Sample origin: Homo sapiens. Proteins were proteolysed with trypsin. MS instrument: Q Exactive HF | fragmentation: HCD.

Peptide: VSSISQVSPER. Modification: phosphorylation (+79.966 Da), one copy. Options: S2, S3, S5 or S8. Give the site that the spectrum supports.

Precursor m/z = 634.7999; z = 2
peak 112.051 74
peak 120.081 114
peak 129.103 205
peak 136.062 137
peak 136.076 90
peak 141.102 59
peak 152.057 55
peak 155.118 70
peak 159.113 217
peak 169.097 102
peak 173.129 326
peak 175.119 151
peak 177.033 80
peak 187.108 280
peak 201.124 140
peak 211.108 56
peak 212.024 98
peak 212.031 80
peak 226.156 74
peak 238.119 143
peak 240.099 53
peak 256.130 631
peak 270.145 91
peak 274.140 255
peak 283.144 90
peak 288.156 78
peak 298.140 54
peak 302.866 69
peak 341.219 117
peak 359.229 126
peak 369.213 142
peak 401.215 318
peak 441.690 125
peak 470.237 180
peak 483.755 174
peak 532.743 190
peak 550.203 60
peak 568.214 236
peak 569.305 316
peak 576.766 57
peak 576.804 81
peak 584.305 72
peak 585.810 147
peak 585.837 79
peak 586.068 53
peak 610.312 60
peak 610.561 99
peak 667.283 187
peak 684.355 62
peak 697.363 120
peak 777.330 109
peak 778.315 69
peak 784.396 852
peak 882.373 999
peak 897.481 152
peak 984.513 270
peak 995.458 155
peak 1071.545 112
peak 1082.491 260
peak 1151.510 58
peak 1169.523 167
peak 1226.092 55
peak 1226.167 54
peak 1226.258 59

The modification lies on S8, hence VSSISQVS[Phospho]PER. Ion evidence (y4 at 568.214 and y5 at 667.283) fits S8, not S5. Ion evidence (b3 at 274.140, y4 at 568.214 and y7 at 882.373) fits S8, not S3. Judged by b2 at 187.108, y7 at 882.373 and y9 at 1082.491, the fit is to S8 and not to S2.

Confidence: 99%
Explained peaks: a2 = 159.113, b2-H2O = 169.097, int SI-CO = 173.129, y1 = 175.119, b2 = 187.108, int SI = 201.124, b3-H2O = 256.130, int SSI-H2O = 270.145, b3 = 274.140, int SSI = 288.156, b4-H2O = 369.213, y3 = 401.215, y7++ = 441.690, y4-H3PO4 = 470.237, y9-H2O++ = 532.743, y4-H2O = 550.203, y4 = 568.214, y5-H3PO4 = 569.305, b6-H2O = 584.305, precursor-H3PO4++ = 585.810, y5 = 667.283, b7-NH3 = 684.355, y6-H3PO4 = 697.363, y6-H2O = 777.330, y6-NH3 = 778.315, y7-H3PO4 = 784.396, y7 = 882.373, y8-H3PO4 = 897.481, y9-H3PO4 = 984.513, y8 = 995.458, y10-H3PO4 = 1071.545, y9 = 1082.491, y10-H2O = 1151.510, y10 = 1169.523